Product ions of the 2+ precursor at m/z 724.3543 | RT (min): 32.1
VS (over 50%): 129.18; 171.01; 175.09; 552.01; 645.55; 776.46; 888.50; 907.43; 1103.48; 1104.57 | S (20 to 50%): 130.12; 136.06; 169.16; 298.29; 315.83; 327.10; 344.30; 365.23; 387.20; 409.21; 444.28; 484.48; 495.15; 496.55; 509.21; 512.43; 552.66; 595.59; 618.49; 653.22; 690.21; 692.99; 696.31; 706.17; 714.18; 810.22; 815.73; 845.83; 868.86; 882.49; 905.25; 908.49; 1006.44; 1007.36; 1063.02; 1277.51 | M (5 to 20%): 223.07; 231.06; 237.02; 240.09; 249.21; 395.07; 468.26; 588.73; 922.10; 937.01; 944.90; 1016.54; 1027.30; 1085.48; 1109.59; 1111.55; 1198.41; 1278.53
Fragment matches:
175.09	y1+ +R
444.28	y4+ +PAT
645.55	y6+ +SN
776.46	y7+ +M
907.43	y8+ +M
1006.44	y9+ +V
1103.48	y10+ +P
552.66	y10++
1277.51	y12+ +SS
171.01	b2+ +VA
1085.48	y10-H2O+
240.09	b3-H2O+
327.10	b4-H2O+
908.49	y8+ isotope
1104.57	y10+ isotope
1278.53	y12+ isotope
Potential peptides:
* VASSPVMMSNPATR | 0.99
Theoretical neutral mass: 1446.6959 Da
Precursor error: -1.3 ppm
Explained intensity: 36%
Cleavages seen: 8 of 13
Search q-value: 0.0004
Protein match: Host cell factor 1 (LOC108704501, A0A8J1LHP1)
Organism: Xenopus laevis
Neutral mass: 1446.694 Da

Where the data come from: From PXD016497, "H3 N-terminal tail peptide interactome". Taxonomy: Xenopus laevis. Experimental condition: material: egg extract; extract: biotinylated H3.3 N-terminal tail peptide pull-down, streptavidin beads. Cleaved with trypsin. Spectra from Orbitrap Fusion, fragmentation method HCD. Low-resolution MS/MS; allow 0.5 m/z on fragment masses.